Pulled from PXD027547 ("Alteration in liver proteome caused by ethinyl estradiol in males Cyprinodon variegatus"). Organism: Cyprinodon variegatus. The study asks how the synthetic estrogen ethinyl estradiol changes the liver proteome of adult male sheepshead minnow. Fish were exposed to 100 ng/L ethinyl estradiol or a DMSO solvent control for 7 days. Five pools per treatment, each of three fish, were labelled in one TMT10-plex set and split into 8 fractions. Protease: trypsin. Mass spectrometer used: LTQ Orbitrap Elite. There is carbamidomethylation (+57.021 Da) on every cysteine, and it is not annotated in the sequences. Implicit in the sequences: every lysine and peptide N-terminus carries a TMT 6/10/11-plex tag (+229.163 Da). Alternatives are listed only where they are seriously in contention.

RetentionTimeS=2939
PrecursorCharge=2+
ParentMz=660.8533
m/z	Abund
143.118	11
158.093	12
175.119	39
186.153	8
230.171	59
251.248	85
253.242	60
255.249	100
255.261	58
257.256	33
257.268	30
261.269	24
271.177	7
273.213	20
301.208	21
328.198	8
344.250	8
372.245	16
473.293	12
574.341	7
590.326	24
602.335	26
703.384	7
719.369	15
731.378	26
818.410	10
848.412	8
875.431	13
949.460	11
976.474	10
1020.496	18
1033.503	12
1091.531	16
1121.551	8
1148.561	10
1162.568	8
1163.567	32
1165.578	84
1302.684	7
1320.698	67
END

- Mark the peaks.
  y1 +R 175.119; y6 590.326; y7 +E 719.369; y8 +E 848.412; y9 +T 949.460; y10 +A 1020.496; b1 +A 301.208; b2 +A 372.245; b3 +T 473.293; b4 +E 602.335; b5 +E 731.378; b6 +S 818.410; b7 +G 875.431; b8 +T 976.474; b9 +G 1033.503; y1-NH3 158.093; y2-NH3 271.177; y3-NH3 328.198; a1 273.213; a2 344.250; a4 574.341; a5 703.384; parent 1320.698; tag ion 230.171

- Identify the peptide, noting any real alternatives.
  1) AATEESGTGIR (0.99)

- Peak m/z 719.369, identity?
  At m/z 719.369: y7, corresponding to the last 7 residues (ESGTGIR), charge 1+.

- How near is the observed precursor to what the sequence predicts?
  The deviation from the calculated m/z of 660.8515 is +2.8 ppm.